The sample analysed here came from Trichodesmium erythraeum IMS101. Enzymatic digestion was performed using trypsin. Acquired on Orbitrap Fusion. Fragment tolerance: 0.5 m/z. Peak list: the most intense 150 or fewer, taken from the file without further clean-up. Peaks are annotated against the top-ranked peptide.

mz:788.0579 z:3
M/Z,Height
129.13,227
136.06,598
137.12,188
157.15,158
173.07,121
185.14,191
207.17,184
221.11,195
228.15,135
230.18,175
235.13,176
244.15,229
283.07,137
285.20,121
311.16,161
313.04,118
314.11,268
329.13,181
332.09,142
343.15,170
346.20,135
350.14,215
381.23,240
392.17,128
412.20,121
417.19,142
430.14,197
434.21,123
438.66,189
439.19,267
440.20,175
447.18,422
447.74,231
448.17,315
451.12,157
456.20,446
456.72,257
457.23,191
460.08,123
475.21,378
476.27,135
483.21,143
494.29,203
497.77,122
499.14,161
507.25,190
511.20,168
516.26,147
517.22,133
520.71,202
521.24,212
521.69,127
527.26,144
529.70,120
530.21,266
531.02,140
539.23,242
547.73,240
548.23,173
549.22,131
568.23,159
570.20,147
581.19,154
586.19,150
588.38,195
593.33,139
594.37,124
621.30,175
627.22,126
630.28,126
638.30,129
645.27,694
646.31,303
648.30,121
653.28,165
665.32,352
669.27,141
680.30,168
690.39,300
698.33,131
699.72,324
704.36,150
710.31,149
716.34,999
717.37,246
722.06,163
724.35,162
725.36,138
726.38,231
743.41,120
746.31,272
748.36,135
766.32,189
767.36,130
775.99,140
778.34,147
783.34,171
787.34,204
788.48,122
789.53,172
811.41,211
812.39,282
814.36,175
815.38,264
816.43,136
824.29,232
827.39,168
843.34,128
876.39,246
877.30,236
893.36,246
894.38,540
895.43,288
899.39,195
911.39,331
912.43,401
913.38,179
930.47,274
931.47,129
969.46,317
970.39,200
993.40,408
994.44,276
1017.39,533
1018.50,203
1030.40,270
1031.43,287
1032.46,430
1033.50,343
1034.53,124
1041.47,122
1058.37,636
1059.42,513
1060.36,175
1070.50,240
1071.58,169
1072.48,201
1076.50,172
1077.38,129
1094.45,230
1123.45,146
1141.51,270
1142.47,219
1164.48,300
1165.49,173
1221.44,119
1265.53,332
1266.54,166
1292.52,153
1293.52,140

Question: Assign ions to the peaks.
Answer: 244.15 = y2 +PK; 381.23 = y3 +H; 494.29 = y4 +L; 593.33 = y5 +V; 724.35 = y6 +M; 811.41 = y7 +S; 912.43 = y8 +T; 969.46 = y9 +G; 1070.50 = y10 +T; 1141.51 = y11 +A; 285.20 = b2 +QR; 511.20 = b4 +PE; 653.28 = b6 +AA; 710.31 = b7 +G; 824.29 = b8 +N; 911.39 = b9 +S; 456.20 = b9^2+; 1058.37 = b10 +F; 1221.44 = b11 +Y; 1292.52 = b12 +A; 894.38 = b9-17 or y8-18; 136.06 = Imm-Y; 913.38 = y8 M+1; 970.39 = y9 M+1; 1059.42 = b10 M+1; 1071.58 = y10 M+1; 1142.47 = y11 M+1; 1293.52 = b12 M+1

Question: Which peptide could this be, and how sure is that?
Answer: QRPEAAGNSFYATGTSMVLHPK, almost certain

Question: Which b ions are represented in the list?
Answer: b2, b4, b6, b7, b8, b9, b10, b11 and b12.

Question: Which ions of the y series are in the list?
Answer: y2, y3, y4, y5, y6, y7, y8, y9, y10 and y11.

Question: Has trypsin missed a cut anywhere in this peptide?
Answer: No site was missed.